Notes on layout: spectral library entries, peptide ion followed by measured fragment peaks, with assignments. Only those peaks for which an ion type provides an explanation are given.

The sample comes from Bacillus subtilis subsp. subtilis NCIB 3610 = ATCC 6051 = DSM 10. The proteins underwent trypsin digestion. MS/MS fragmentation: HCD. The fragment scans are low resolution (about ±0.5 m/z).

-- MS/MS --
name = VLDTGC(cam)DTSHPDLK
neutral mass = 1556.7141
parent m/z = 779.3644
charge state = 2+
idx, mz, Intensity, assignment
1, 213.16, 42, b2
2, 242.17, 6, y2-18
3, 260.20, 62, y2
4, 328.18, 24, b3
5, 358.20, 6, y3-17
6, 375.21, 11, y3
7, 411.22, 7, b4-18
8, 429.24, 10, b4
9, 472.29, 100, y4
10, 473.28, 10, y4 isotope
11, 536.97, 7, y9^2+
12, 565.33, 10, y10^2+
13, 591.33, 8, y5-18
14, 615.91, 25, y11^2+
15, 664.30, 7, y12-18^2+
16, 696.33, 11, y6
17, 729.76, 9, y13^2+
18, 761.37, 34, b7
19, 797.40, 14, y7
20, 1068.42, 7, b10-18
21, 1072.51, 12, y9
22, 1086.34, 20, b10
23, 1087.38, 7, b10 isotope
24, 1129.40, 34, y10
25, 1130.36, 14, y10 isotope
Conf.: 0.99